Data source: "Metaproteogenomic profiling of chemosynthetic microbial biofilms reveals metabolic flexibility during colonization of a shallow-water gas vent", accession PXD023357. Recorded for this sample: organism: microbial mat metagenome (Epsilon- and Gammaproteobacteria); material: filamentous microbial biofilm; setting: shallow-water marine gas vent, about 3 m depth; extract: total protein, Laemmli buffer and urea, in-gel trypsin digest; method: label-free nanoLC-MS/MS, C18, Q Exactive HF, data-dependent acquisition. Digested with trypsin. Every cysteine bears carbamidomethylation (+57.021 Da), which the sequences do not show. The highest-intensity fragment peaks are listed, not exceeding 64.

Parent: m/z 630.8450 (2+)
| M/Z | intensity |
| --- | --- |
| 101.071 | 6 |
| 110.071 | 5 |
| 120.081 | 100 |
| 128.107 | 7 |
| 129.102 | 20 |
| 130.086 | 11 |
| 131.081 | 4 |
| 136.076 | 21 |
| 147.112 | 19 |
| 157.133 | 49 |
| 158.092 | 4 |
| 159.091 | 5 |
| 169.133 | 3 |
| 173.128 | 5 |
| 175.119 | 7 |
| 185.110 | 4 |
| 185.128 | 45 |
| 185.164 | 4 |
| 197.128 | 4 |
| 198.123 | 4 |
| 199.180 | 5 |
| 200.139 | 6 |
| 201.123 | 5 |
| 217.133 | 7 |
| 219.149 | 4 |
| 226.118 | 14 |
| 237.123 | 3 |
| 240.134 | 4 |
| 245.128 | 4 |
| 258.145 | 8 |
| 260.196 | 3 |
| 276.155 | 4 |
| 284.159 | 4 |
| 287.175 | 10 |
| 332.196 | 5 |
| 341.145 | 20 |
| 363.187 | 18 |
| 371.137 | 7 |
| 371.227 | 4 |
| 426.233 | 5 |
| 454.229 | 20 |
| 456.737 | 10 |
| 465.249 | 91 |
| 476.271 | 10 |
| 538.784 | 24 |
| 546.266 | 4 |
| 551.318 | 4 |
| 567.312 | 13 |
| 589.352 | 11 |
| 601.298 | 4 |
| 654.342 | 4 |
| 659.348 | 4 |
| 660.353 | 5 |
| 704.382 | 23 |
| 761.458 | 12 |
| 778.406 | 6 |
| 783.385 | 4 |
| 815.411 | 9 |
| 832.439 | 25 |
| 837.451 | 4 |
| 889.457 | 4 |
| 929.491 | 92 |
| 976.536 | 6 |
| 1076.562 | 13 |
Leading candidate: ALFPQDIISEK
P(correct): 99%
Precursor mass error: -0.6 ppm
Explained intensity: 79%
Measured neutral mass: 1259.675 Da
Annotated peaks:
101.07 → imm. Q
120.08 → imm. F
129.10 → y1-18
130.09 → y1-17
147.11 → y1
157.13 → a2
173.13 → internal IS-28
185.13 → b2
198.12 → internal PQ-28
201.12 → internal IS
217.13 → internal FP-28
226.12 → internal PQ
245.13 → internal FP
258.15 → y2-18
276.16 → y2
332.20 → b3
341.15 → internal PQD
363.19 → y3
454.23 → internal PQDI
456.74 → y8-17^2
465.25 → y8^2
476.27 → y4
538.78 → y9^2
567.31 → internal PQDII
589.35 → y5
654.34 → internal PQDIIS
704.38 → y6
815.41 → y7-17
832.44 → y7
929.49 → y8
1076.56 → y9